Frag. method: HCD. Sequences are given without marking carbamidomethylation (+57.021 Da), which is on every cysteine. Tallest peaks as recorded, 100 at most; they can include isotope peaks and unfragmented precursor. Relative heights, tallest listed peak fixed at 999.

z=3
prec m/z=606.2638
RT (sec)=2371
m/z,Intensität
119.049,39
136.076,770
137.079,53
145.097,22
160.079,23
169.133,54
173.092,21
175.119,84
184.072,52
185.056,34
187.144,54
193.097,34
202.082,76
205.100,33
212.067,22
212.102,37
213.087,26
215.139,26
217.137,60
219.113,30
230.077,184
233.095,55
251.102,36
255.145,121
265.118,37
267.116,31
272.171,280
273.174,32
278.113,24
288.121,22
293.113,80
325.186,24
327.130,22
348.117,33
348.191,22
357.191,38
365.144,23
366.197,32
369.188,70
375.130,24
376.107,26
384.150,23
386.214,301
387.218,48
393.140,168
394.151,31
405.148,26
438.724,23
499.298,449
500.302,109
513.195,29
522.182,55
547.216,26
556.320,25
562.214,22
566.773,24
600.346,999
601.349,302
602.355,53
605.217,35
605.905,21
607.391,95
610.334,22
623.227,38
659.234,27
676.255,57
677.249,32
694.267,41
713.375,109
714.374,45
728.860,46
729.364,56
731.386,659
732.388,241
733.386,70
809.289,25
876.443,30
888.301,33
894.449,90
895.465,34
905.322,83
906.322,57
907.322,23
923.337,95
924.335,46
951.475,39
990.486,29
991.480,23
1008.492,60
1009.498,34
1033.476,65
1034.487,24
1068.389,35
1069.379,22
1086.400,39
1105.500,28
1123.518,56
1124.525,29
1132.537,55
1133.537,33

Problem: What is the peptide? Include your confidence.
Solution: NDYETADGGYMTLNPR
How sure: 99%
Close rivals: none

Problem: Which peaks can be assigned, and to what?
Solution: y1 (175.119); y2 (272.171); y3 (386.214); y4 (499.298); y5 (600.346); y6 (731.386); y6++ (366.197); y7 (894.449); y8 (951.475); y9 (1008.492); y10 (1123.518); b2 (230.077); b3 (393.140); b4 (522.182); b5 (623.227); b6 (694.267); b7 (809.289); b9 (923.337); b10 (1086.400); y2-NH3 (255.145); y3-NH3 (369.188); y6-H2O (713.375); y6-H2O++ (357.191); y7-H2O (876.443); y7-H2O++ (438.724); y9-H2O (990.486); y10-H2O (1105.500); b2-H2O (212.067); b3-H2O (375.130); b6-H2O (676.255); b9-H2O (905.322); b10-H2O (1068.389); b10-NH3 (1069.379); a2 (202.082); a3 (365.144); int(TA-CO) (145.097); int(TA) (173.092); int(TL-CO) (187.144); int(MT-CO) (205.100); int(NP) (212.102); int(TL) (215.139); int(MT) (233.095); int(YE-CO) (265.118); int(GGY) (278.113); int(TAD) (288.121); int(YE) (293.113); int(LNP) (325.186); imm(Y) (136.076); imm(Y) isotope (137.079); y2 isotope (273.174); y3 isotope (387.218); y4 isotope (500.302); y5 isotope (601.349); y5 2nd isotope (602.355); y6-H2O isotope (714.374); y6 isotope (732.388); y6 2nd isotope (733.386); b9-H2O isotope (906.322); b9-H2O 2nd isotope (907.322); b9 isotope (924.335); y9 isotope (1009.498); y10 isotope (1124.525)

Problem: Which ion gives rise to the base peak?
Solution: The ion observed at m/z 600.346 is y5. It represents the last 5 residues (TLNPR), charge 1+.

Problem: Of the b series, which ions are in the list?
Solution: b2, b3, b4, b5, b6, b7, b9 and b10.

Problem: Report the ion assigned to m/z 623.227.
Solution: The ion b5 accounts for m/z 623.227: the first 5 residues (NDYET), charge 1+.

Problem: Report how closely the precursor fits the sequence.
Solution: Referenced to the computed m/z of 606.2651, the error is -2.1 ppm.